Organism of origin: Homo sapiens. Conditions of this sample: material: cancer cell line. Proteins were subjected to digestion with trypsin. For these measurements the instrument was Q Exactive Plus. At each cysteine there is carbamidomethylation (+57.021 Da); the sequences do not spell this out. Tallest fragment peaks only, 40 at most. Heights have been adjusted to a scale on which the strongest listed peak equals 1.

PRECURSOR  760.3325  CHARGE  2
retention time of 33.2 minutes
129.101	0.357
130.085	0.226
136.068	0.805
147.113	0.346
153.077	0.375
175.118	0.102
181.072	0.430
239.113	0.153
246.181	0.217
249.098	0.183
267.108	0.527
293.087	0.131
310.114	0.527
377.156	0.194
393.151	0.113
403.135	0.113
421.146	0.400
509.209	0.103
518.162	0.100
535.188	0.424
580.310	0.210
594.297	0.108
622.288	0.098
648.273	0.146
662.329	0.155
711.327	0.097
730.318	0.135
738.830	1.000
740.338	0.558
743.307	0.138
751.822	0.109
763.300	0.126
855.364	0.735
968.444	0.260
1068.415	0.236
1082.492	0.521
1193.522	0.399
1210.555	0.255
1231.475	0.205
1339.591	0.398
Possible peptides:
  (carb)-HEQNIDCGGGYVK 85%
Modified residues: carbamylation on the N-terminus | Error: -1.1 ppm | From protein: Calreticulin (CALR, P27797) | Location: 99-111 | Observed mass: 1518.650 Da | Order not shown by the fragments: G8-Y11
Ions assigned:
m/z 129.101: y1-H2O
m/z 130.085: y1-NH3
m/z 147.113: y1
m/z 153.077: a1
m/z 181.072: b1
m/z 246.181: y2
m/z 310.114: b2
m/z 421.146: b3-NH3
m/z 535.188: b4-NH3
m/z 580.310: y6
m/z 648.273: b5-NH3
m/z 740.338: y7
m/z 751.822: precursor-NH3²⁺
m/z 763.300: b6-NH3
m/z 855.364: y8
m/z 968.444: y9
m/z 1082.492: y10
m/z 1193.522: y11-NH3
m/z 1210.555: y11
m/z 1339.591: y12